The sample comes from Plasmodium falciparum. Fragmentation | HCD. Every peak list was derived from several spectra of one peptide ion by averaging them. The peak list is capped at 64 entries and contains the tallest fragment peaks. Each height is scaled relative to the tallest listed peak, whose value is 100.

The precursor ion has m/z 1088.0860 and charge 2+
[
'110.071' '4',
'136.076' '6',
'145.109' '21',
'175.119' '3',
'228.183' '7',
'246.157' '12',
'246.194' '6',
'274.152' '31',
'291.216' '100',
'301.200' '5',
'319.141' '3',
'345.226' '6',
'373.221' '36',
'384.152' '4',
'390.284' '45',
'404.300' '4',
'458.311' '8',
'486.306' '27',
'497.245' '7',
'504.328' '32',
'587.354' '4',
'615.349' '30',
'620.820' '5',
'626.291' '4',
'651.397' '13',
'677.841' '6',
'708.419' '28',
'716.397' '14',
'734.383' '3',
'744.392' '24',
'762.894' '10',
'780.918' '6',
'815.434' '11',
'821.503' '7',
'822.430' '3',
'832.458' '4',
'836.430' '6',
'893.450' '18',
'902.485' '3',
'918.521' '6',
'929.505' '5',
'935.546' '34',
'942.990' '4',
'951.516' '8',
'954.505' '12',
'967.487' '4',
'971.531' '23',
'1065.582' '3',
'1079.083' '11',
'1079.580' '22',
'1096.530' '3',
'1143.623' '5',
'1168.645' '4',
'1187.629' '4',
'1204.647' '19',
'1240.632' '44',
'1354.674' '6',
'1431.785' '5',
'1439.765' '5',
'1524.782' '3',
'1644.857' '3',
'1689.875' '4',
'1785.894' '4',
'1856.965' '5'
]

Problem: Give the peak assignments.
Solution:
- y1, 291.22
- y2, 390.28
- y3, 504.33
- y4, 651.40
- y5, 708.42
- y6, 821.50
- y7, 935.55
- y10, 1204.65
- y12, 1431.79
- y12++, 716.40
- y13++, 780.92
- y14, 1689.88
- y16++, 951.52
- b1, 274.15
- b2, 373.22
- b3, 486.31
- b4, 615.35
- b5, 744.39
- b6, 815.43
- b7, 971.53
- b10, 1240.63
- b10++, 620.82
- b11, 1354.67
- b11++, 677.84
- b12++, 734.38
- b13, 1524.78
- b13++, 762.89
- b14++, 836.43
- b15, 1785.89
- b15++, 893.45
- b16++, 942.99
- y7-NH3, 918.52
- y10-NH3, 1187.63
- b7-NH3, 954.51
- a1, 246.16
- a2, 345.23
- a3, 458.31
- a4, 587.35
- precursor-H2O++, 1079.08
- precursor-NH3++, 1079.58
- int GFN, 319.14
- int PGDN, 384.15
- int PGDNI, 497.25
- tag ion, 145.11

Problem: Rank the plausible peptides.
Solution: [iTRAQ4plex]-EVLEEARPGDNIGFNVK[iTRAQ4plex]
Probability correct: 99%
Other contenders: none

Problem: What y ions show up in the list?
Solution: y1, y2, y3, y4, y5, y6, y7, y10, y12, y13, y14 and y16.

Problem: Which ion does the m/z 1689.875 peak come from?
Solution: Peak at m/z 1689.875, assigned y14: the last 14 residues (EEARPGDNIGFNVK), charge 1+.